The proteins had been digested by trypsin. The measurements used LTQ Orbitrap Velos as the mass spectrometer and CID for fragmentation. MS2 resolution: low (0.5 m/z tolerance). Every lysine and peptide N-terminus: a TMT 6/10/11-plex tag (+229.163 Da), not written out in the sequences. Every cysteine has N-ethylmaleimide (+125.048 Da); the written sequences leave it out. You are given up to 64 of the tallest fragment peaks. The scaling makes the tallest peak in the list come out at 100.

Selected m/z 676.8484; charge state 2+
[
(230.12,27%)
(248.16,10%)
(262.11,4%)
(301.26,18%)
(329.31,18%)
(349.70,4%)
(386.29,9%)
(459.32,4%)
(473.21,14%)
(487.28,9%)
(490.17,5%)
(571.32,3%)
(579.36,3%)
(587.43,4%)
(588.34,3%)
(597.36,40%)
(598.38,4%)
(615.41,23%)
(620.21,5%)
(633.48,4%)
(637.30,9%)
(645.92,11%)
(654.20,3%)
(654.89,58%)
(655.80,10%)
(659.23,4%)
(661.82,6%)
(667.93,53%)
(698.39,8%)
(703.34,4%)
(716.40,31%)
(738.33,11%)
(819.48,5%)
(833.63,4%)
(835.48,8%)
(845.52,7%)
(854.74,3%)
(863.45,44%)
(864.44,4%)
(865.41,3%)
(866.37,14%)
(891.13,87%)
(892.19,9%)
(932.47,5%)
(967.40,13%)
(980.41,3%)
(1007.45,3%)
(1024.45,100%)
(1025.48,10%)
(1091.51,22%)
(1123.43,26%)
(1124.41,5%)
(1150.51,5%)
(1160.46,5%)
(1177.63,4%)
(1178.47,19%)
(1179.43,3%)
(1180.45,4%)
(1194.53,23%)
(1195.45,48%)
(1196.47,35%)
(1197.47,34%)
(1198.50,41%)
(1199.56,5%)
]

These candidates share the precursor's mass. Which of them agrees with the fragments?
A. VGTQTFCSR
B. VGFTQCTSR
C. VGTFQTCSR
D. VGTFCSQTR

The answer is VGTQTFCSR, option A. Looking at matched b and y ions, we get 15 for A, 7 for B, 11 for C and 7 for D.

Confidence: 99%
Peak assignments:
262.11	y2
301.26	a1
329.31	b1
386.29	b2
459.32	a3
473.21	y3-NH3
487.28	b3
490.17	y3
587.43	a4
597.36	b4-H2O
615.41	b4
620.21	y4-NH3
637.30	y4
667.93	precursor-H2O^2+
698.39	b5-H2O
716.40	b5
738.33	y5
835.48	a6
845.52	b6-H2O
863.45	b6
864.44	b6 isotope
866.37	y6
967.40	y7
1007.45	y8-NH3
1024.45	y8
1025.48	y8 isotope
1091.51	b7
1160.46	b8-H2O
1178.47	b8
1179.43	b8 isotope